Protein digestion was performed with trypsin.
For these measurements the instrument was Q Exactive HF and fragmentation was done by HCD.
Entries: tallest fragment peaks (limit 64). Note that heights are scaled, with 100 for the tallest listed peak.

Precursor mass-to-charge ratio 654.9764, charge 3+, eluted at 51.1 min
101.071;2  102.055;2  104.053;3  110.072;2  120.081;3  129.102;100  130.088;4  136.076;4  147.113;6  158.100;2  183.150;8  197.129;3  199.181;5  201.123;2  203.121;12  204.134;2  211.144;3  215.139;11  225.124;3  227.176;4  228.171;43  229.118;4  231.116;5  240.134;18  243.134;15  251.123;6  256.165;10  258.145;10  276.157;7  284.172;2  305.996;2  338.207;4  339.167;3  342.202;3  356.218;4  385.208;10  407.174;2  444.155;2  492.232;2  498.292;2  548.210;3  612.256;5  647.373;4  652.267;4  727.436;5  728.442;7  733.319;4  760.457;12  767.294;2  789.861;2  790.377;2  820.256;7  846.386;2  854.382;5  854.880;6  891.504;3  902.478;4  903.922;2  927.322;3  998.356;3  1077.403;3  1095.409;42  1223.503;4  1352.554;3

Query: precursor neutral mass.
A neutral mass of 1961.907 Da follows from (m/z − 1.00728) × 3.

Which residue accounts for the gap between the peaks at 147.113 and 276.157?
The peaks are 129.044 apart, matching glutamate (E) with residue mass 129.043.

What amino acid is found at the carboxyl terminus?
Lysine, written K.

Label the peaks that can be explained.
102.055 immonium E, 129.102 a1, 130.088 y1-NH3, 147.113 y1, 199.181 LL-CO internal, 201.123 VE-CO internal, 215.139 EL-CO internal, 225.124 EL-H2O internal, 227.176 LL internal, 228.171 a2, 229.118 VE internal, 243.134 EL internal, 256.165 b2, 258.145 y2-H2O, 276.157 y2, 338.207 ELL-H2O internal, 342.202 VEL internal, 356.218 ELL internal, 385.208 b3, 444.155 PAC[+57.0215]D internal, 492.232 y4, 498.292 b4, 548.210 y9++, 612.256 y10++, 652.267 y5, 733.319 y12++, 767.294 y6, 789.861 y13++, 854.382 y14++, 854.880 y14++ M+1, 903.922 y15++, 927.322 y7, 998.356 y8, 1077.403 y9-H2O, 1095.409 y9, 1223.503 y10, 1352.554 y11

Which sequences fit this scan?
[+57.0215]-VVELLEKPAC[+57.0215]DC[+57.0215]TDEK (very likely, 85%); other (long shot, 15%)

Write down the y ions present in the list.
y1, y2, y4, y5, y6, y7, y8, y9, y10, y11, y12, y13, y14 and y15.

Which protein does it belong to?
Pyruvate:ferredoxin oxidoreductase (pfo, Q183B6), residues 933 to 948.

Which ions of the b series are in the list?
b2, b3 and b4.

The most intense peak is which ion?
The identity of the m/z 129.102 peak is a1: the first residue (V), charge 1+, minus CO.